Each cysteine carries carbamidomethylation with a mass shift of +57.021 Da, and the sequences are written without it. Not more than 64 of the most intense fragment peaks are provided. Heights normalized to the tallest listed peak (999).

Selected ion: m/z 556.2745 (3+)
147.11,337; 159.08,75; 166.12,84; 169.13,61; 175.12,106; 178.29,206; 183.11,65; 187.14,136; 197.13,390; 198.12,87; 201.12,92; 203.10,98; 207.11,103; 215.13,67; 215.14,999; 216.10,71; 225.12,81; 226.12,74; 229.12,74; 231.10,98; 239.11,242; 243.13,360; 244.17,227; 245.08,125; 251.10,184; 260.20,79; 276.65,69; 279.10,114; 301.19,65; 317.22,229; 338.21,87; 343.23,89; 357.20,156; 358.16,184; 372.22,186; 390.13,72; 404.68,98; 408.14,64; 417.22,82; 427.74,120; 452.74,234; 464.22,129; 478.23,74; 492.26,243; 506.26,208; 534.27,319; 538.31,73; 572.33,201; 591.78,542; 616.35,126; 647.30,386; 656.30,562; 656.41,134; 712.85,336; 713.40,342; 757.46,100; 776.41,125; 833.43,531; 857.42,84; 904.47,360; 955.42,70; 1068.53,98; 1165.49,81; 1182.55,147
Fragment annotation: y1 +K 147.11, y2 +L 260.20, y3 +G 317.22, y7 776.41, y8 +G 833.43, y8++ 417.22, y9 +A 904.47, y9++ 452.74, y10++ +Y 534.27, y11 +D 1182.55, y11++ 591.78, y12++ +E 656.30, y13++ +L 712.85, b2 +EI 243.13, y12-H2O++ 647.30, b2-H2O 225.12, b3-H2O 338.21, a2 215.14, internal ED 245.08, internal DY-CO 251.10, internal DY 279.10, internal LED 358.16, internal EDY-H2O 390.13, internal EDY 408.14
Potential peptides:
* EILEDYAGGMRDGLK (99%)
Modified residues: none | Molecular formula: C71H115N19O25S | Theoretical neutral mass: 1665.8032 Da | Precursor error: -0.9 ppm | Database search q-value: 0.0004 | From protein: NADH-quinone oxidoreductase subunit F (nuoF, P31979) | Location: 272-286 | Measured neutral mass: 1665.802 Da | Order not shown by the fragments: E1-I2, G9-D12

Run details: This one is from Escherichia coli. Conditions of this sample: run type: fraction series; strain: K12; material: affinity pull-down eluate from cell lysate; genotype: SPA-tagged yacL; treatment: anti-FLAG pull-down, bait YacL; extract: sulfo-SDA crosslinked tryptic peptides, peptide size exclusion fraction; fraction: SEC fraction 09. The peptides result from digestion with trypsin. Recorded on Orbitrap Fusion Lumos.